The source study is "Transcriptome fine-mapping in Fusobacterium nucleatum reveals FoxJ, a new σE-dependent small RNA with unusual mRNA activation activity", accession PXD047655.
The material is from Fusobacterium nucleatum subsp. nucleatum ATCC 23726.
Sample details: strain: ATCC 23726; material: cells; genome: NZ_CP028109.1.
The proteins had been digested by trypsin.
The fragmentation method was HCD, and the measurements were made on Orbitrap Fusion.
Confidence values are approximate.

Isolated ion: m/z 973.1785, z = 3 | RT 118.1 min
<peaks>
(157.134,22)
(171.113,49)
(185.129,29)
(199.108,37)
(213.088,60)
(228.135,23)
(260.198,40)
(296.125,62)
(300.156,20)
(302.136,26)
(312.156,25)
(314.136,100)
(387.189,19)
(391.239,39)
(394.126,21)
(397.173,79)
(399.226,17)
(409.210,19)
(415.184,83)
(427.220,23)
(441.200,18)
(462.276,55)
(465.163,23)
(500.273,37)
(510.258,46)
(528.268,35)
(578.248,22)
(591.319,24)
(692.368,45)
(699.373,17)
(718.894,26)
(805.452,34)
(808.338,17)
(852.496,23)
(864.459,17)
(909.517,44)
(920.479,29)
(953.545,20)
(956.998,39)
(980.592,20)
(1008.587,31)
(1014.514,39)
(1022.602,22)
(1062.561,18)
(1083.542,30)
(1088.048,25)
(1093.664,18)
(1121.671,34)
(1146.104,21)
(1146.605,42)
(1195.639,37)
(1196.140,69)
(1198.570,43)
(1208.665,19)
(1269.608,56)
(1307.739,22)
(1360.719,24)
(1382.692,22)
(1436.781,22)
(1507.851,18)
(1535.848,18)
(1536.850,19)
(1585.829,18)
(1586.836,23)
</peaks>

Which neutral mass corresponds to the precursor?
2916.514 Da; that is (m/z − 1.00728) times 3.

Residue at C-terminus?
Lysine [K].

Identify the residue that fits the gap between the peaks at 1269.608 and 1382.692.
It works out to 113.084, which fits leucine or isoleucine (L/I) (residue mass 113.084).

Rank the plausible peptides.
TPDTIVAVRPLSEGVIADYDITEAMIK
Confidence: very strong

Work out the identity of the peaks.
m/z 314.136: b3
m/z 415.184: b4
m/z 397.173: b4-H2O
m/z 1196.140: y22 2+ iso1
m/z 296.125: b3-H2O
m/z 213.088: internal PD
m/z 1269.608: y11
m/z 462.276: y4
m/z 171.113: a2
m/z 510.258: b5-H2O
m/z 692.368: y6
m/z 1198.570: y10
m/z 1146.605: y21 2+ iso1
m/z 260.198: y2
m/z 391.239: y3
m/z 1195.639: y22 2+
m/z 199.108: b2
m/z 500.273: a5
m/z 528.268: b5
m/z 805.452: y7
m/z 1083.542: y9
m/z 185.129: internal IA
m/z 920.479: y8
m/z 718.894: b14 2+
m/z 302.136: internal TEA
m/z 591.319: y5
m/z 427.220: internal PDTI
m/z 465.163: internal ADYD
m/z 1382.692: y12
m/z 157.134: internal IA-CO
m/z 1436.781: b14
m/z 1146.104: y21 2+
m/z 394.126: internal DYD
m/z 300.156: internal IAD
m/z 953.545: b9
m/z 1536.850: b15 iso1
m/z 387.189: a4
m/z 1535.848: b15
m/z 1507.851: a15
m/z 399.226: internal EGVI

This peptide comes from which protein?
Cell shape-determining protein MreB (ppx2, D5RB70), residues 62 to 88.

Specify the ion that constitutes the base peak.
m/z 314.136 is b3: the first 3 residues (TPD), charge 1+.